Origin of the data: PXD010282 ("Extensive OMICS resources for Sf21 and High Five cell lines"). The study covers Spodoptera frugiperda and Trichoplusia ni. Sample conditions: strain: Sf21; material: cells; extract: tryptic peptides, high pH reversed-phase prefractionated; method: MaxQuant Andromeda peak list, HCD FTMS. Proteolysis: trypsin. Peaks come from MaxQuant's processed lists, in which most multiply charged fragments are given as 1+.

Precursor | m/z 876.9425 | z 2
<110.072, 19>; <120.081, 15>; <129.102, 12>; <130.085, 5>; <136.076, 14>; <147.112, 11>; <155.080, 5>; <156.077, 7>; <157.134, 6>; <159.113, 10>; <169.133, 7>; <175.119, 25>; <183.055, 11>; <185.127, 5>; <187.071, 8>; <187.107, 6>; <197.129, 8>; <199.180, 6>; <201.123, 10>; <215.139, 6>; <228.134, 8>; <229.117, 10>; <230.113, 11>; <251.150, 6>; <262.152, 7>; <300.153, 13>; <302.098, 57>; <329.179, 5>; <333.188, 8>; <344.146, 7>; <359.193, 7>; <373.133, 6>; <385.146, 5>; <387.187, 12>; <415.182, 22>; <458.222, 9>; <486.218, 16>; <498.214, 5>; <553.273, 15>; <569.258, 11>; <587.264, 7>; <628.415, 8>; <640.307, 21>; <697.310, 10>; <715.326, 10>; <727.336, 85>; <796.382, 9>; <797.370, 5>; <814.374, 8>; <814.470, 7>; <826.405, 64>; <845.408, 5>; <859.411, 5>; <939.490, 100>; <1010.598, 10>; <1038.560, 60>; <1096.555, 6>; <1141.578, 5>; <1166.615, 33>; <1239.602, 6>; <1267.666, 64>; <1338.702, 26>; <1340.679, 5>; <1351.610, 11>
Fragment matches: {"y9": 939.490, "y7": 727.336, "y12": 1267.666, "y8": 826.405, "y10": 1038.560, "b3": 302.098, "y11": 1166.615, "y13": 1338.702, "y1": 175.119, "b4": 415.182, "y6": 640.307, "b5": 486.218, "y5": 553.273, "imm Y": 136.076, "internal DLA": 300.153, "a4": 387.187, "internal TQ": 230.113, "b6-H2O": 569.258, "b7-H2O": 697.310, "internal DL-CO": 201.123, "internal VS-CO": 159.113, "b7": 715.326, "internal DL": 229.117, "b8-H2O": 796.382, "a5": 458.222, "internal QV": 228.134, "b2": 187.071, "y3": 333.188, "internal DDL": 344.146, "b6": 587.264, "y2": 262.152, "internal VS": 187.107, "b11-NH3": 1096.555, "internal LA-CO": 157.134, "internal TQV": 329.179, "b8-NH3": 797.370, "internal LA": 185.127}
Putative IDs:
  ADDLATQVLVSSGYASR: confident, 99%
PTMs: none; Chemical formula: C74H121N21O28; Calculated mass: 1751.8690 Da; Error: +0.8 ppm; Explained intensity: 79%; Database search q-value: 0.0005; Source protein: GMP synthase (glutamine-hydrolyzing) (LOC118271647, A0A9R0D7N3); Position in protein: 606-622; Specificity: one end was not made by the enzyme; Residues the ladder does not order: A1-D2, G13-Y14